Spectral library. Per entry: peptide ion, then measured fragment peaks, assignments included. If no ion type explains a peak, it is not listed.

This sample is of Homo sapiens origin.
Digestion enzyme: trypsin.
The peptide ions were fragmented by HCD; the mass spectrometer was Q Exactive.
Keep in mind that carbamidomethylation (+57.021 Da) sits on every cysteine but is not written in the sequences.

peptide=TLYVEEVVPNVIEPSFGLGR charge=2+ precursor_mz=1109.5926
136.075  53 <imm Y>
187.144  23 <a2>
215.139  65 <b2>
229.118  23 <VE internal>
235.144  27 <YV-CO internal>
259.092  18 <EE internal>
263.139  23 <YV internal>
358.160  64 <VEE internal>
378.202  103 <b3>
392.181  26 <YVE internal>
402.246  19 <y4>
449.275  19 <a4>
457.228  29 <VEEV internal>
459.259  22 <b4-H2O>
477.270  51 <b4>
521.223  43 <YVEE internal>
588.302  41 <b5-H2O>
606.312  39 <b5>
717.343  83 <b6-H2O>
733.397  222 <y7>
735.352  103 <b6>
806.428  20 <a7>
816.412  70 <b7-H2O>
834.422  82 <b7>
862.440  75 <y8>
975.522  66 <y9>
1188.637  27 <y11>
1268.664  27 <y12-NH3>
1285.687  999 <y12>
1384.756  205 <y13>
1483.824  65 <y14>
1612.866  47 <y15>
1741.904  39 <y16>
Est. probability: 99%